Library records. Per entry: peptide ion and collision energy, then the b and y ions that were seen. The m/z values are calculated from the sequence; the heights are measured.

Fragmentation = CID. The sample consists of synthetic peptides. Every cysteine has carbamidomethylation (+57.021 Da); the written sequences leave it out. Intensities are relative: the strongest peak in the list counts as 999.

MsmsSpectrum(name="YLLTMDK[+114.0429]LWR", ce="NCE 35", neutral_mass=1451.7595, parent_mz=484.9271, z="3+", mass_to_charge=[175.12,277.15,358.71,361.20,390.24,416.23,474.28,532.27,588.81,645.36], height=[10,90,40,50,999,20,40,60,559,60], ion=["y(1)","b(2)","y(4)^2","y(2)","b(3)","y(5)^2","y(3)","y(7)^2","y(8)^2","y(9)^2"])

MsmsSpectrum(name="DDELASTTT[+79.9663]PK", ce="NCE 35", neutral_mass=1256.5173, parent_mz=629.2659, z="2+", mass_to_charge=[231.06,244.17,314.14,357.66,360.10,425.18,449.72,473.19,514.24,526.23,544.22,571.75,714.31,732.30,785.34,833.35,898.43,1014.37,1027.47,1111.42], height=[140,90,20,10,380,360,20,470,80,200,549,130,839,20,999,150,320,20,60,10], ion=["b(2)","y(2)","y(5)^2","y(6)^2","b(3)","y(3)","y(8)^2","b(4)","y(9)^2","y(4)","b(5)","y(10)^2","y(6)","b(7)","y(7)","b(8)","y(8)","b(9)","y(9)","b(10)"])

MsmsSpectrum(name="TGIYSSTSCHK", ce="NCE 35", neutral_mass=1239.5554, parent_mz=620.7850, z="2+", mass_to_charge=[272.16,284.17,316.64,360.16,403.68,435.22,444.20,485.21,522.26,531.23,541.75,547.73,570.26,609.29,632.28,710.34,719.31,797.37,806.35,969.41,1082.49,1094.46], height=[260,40,10,20,40,80,110,679,70,200,370,40,210,40,180,40,460,10,959,999,20,110], ion=["b(3)","y(2)","y(5)^2","y(6)^2","y(7)^2","b(4)","y(3)","y(8)^2","b(5)","y(4)","y(9)^2","b(10)^2","y(10)^2","b(6)","y(5)","b(7)","y(6)","b(8)","y(7)","y(8)","y(9)","b(10)"])

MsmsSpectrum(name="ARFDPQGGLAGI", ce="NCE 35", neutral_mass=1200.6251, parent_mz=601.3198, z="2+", mass_to_charge=[189.12,228.15,260.16,373.24,375.21,415.20,430.27,471.74,487.29,490.24,507.26,535.77,565.80,587.29,712.40,715.35,772.37,827.43,829.40,942.48,974.49,1013.52,1070.54], height=[50,20,170,40,20,20,100,400,120,210,999,879,10,30,190,170,70,20,100,330,30,240,90], ion=["y(2)","b(2)","y(3)","y(4)","b(3)","b(8)^2","y(5)","b(9)^2","y(6)","b(4)","b(10)^2","b(11)^2","y(11)^2","b(5)","y(8)","b(6)","b(7)","y(9)","b(8)","b(9)","y(10)","b(10)","b(11)"])

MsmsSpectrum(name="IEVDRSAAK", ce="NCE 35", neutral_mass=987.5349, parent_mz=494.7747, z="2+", mass_to_charge=[147.11,218.15,243.13,266.66,289.19,342.20,373.71,376.22,386.20,421.72,438.23,457.23,532.32,613.33,647.35,700.36,746.42,771.40,842.44,875.46], height=[80,100,549,40,20,40,809,60,40,20,729,200,539,50,290,50,999,260,729,170], ion=["y(1)","y(2)","b(2)","y(5)^2","y(3)","b(3)","y(7)^2","y(4)","b(7)^2","b(8)^2","y(8)^2","b(4)","y(5)","b(5)","y(6)","b(6)","y(7)","b(7)","b(8)","y(8)"])

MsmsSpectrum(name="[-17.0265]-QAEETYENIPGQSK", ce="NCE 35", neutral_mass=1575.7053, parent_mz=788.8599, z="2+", mass_to_charge=[234.14,419.22,441.16,516.28,542.21,629.36,633.30,697.83,705.27,743.40,834.32,872.45,948.36,1035.51,1061.44,1136.56,1343.57,1430.61], height=[10,20,20,979,50,70,20,10,40,70,50,90,60,60,999,30,30,20], ion=["y(2)","y(4)","b(4)","y(5)","b(5)","y(6)","y(11)^2","y(12)^2","b(6)","y(7)","b(7)","y(8)","b(8)","y(9)","b(9)","y(10)","b(12)","b(13)"])

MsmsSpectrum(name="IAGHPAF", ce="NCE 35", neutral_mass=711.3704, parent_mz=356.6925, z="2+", mass_to_charge=[166.09,185.13,237.12,238.63,274.15,334.18,379.21,476.26,528.26,547.30,599.29], height=[190,350,10,10,200,350,190,20,999,280,669], ion=["y(1)","b(2)","y(2)","b(5)^2","b(6)^2","y(3)","b(4)","b(5)","y(5)","b(6)","y(6)"])

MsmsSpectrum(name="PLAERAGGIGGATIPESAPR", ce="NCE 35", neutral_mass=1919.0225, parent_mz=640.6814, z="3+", mass_to_charge=[328.67,343.21,385.21,411.22,430.24,433.25,461.76,490.27,525.79,559.28,567.32,576.31,632.85,656.34,745.90,752.40,769.42,789.42,824.94,855.45,865.49,870.47,911.99,922.51,998.53,1050.57,1055.55,1151.62,1264.70], height=[120,10,20,20,60,30,20,30,140,40,460,310,170,999,20,10,90,20,10,170,50,90,20,20,10,30,20,20,70], ion=["y(6)^2","y(3)","y(7)^2","b(4)","y(4)","b(9)^2","b(10)^2","b(11)^2","b(12)^2","y(5)","b(5)","b(13)^2","b(14)^2","y(6)","b(16)^2","b(8)","y(7)","b(17)^2","b(18)^2","y(18)^2","b(9)","y(8)","y(19)^2","b(10)","y(10)","b(12)","y(11)","b(13)","b(14)"])

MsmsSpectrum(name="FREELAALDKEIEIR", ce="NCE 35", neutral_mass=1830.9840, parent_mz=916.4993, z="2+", mass_to_charge=[288.20,304.18,409.21,417.25,433.22,451.75,508.29,523.27,530.33,543.81,562.26,579.33,587.32,635.87,659.37,675.35,700.39,708.38,746.38,764.91,772.90,787.47,817.42,829.44,842.97,902.49,930.50,1015.58,1045.53,1086.62,1157.65,1173.63,1270.74,1302.67,1399.78,1415.75,1528.82,1544.80,1657.88], height=[100,30,10,10,40,20,20,50,160,110,110,40,10,70,60,70,30,20,140,40,30,939,80,60,50,120,90,70,999,90,140,60,160,150,60,40,70,260,60], ion=["y(2)","b(2)","b(7)^2","y(3)","b(3)","y(7)^2","y(8)^2","b(9)^2","y(4)","y(9)^2","b(4)","y(10)^2","b(10)^2","y(11)^2","y(5)","b(5)","y(12)^2","b(12)^2","b(6)","y(13)^2","b(13)^2","y(6)","b(7)","b(14)^2","y(14)^2","y(7)","b(8)","y(8)","b(9)","y(9)","y(10)","b(10)","y(11)","b(11)","y(12)","b(12)","y(13)","b(13)","b(14)"])

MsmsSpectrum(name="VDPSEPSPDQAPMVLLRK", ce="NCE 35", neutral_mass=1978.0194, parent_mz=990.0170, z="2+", mass_to_charge=[416.30,528.23,529.38,628.45,634.36,726.41,790.93,809.37,834.44,856.54,882.97,916.96,924.39,927.58,940.48,1055.64,1123.49,1267.72,1451.80], height=[10,20,20,20,20,100,10,20,10,40,999,20,20,50,20,60,10,30,90], ion=["y(3)","b(5)","y(4)","y(5)","y(11)^2","y(13)^2","y(14)^2","b(8)","y(15)^2","y(7)","y(16)^2","b(17)^2","b(9)","y(8)","y(17)^2","y(9)","b(11)","y(11)","y(13)"])

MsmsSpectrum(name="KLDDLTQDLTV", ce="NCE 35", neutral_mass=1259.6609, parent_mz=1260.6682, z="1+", mass_to_charge=[357.21,472.24,585.32,676.35,686.37,789.44,814.43,929.46,1042.54,1132.57,1143.59], height=[20,100,130,10,190,50,270,869,999,10,979], ion=["b(3)","b(4)","b(5)","y(6)","b(6)","y(7)","b(7)","b(8)","b(9)","y(10)","b(10)"])

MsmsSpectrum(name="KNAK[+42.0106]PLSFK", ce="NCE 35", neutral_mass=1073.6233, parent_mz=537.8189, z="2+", mass_to_charge=[242.65,243.15,294.18,296.18,314.18,381.21,416.75,464.77,473.77,484.29,494.30,591.35,694.42,761.46,781.46,832.49,928.53,946.54], height=[20,50,70,20,20,100,30,10,110,180,20,480,80,130,130,340,200,999], ion=["b(4)^2","b(2)","y(2)","y(5)^2","b(3)","y(3)","y(7)^2","b(8)^2","y(8)^2","b(4)","y(4)","y(5)","b(6)","y(6)","b(7)","y(7)","b(8)","y(8)"])

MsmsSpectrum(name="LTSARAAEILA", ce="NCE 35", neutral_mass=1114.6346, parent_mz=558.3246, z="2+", mass_to_charge=[203.14,316.22,400.72,445.27,457.26,513.80,529.31,671.38,800.43,901.51,913.51], height=[60,30,20,30,490,999,20,70,110,30,490], ion=["y(2)","y(3)","b(8)^2","y(4)","b(9)^2","b(10)^2","b(5)","b(7)","b(8)","y(9)","b(9)"])